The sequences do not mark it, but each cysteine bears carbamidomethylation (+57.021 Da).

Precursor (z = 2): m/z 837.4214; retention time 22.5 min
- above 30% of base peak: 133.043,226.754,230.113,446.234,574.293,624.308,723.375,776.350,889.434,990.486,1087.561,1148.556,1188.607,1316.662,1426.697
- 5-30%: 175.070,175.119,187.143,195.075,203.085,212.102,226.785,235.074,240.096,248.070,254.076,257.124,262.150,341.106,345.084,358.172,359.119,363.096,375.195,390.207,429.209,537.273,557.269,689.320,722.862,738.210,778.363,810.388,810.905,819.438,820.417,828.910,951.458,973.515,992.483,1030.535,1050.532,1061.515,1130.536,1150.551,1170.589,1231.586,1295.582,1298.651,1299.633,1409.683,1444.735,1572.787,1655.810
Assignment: TQQQTGGHLVSFQSR, near certain, 99%
Modified residues: none; Formula: C70H112N24O24; Monoisotopic mass: 1672.8281 Da; Precursor error: +0.1 ppm; Bond coverage: 13 of 14; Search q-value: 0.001; Measured neutral mass: 1672.828 Da; Termini: one end was not made by the enzyme
Matched peaks: y11 1188.607, y10 1087.561, y5 624.308, y13-H2O 1426.697, y12 1316.662, y6 723.375, b2 230.113, y8 973.515, y9 1030.535, y13 1444.735, b3 358.172, y1 175.119, b9 951.458, y12-H2O 1298.651, p-NH3++ 828.910, y2 262.150, b10 1050.532, int(QQ) 257.124, y13++ 722.862, y4 537.273, y14 1572.787, y3 390.207, y12-NH3 1299.633, y11-H2O 1170.589, y7-NH3 819.438, b2-H2O 212.102

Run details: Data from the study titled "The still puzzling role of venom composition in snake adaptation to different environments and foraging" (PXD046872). Sample conditions: material: venom (pooled per species); extract: in-solution tryptic digest (FASP); setting: wild-caught, Amazon rainforest. Cleavage enzyme: trypsin. Run on Orbitrap Exploris 480.